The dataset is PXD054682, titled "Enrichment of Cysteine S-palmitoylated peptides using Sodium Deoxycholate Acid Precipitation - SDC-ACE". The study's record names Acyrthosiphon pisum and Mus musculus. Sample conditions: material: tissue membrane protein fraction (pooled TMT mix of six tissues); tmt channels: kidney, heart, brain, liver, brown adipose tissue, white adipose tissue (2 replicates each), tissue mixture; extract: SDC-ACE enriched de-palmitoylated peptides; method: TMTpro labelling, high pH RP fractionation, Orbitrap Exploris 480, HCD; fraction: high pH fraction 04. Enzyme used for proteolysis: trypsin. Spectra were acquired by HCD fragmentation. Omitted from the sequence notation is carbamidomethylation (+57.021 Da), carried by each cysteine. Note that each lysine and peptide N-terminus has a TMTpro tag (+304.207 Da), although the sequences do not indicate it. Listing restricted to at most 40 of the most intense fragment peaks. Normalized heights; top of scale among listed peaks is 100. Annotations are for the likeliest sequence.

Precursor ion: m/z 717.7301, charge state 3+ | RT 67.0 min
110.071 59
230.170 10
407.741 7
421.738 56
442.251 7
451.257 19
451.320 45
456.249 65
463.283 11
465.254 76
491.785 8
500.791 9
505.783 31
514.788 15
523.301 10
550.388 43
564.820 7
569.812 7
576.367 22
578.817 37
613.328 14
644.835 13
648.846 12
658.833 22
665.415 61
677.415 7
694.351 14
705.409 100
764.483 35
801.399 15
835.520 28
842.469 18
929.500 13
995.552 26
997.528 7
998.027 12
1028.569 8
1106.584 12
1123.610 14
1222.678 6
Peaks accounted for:
immonium H	110.071
b5^2	421.738
y1	451.320
b6-18^2	456.249
b2	463.283
b6^2	465.254
b7-18^2	505.783
b7^2	514.788
y2	550.388
b8-18^2	569.812
b3	576.367
b8^2	578.817
b9^2	658.833
y3	665.415
a4	677.415
b10^2	694.351
b4	705.409
y4	764.483
b12^2	801.399
y5	835.520
b5	842.469
b6	929.500
y6	995.552
b7	1028.569
y7-17	1106.584
y7	1123.610
y8	1222.678
Best candidate: SALEHSVQCAVDVK 99%
Bonds covered: 12 of 13; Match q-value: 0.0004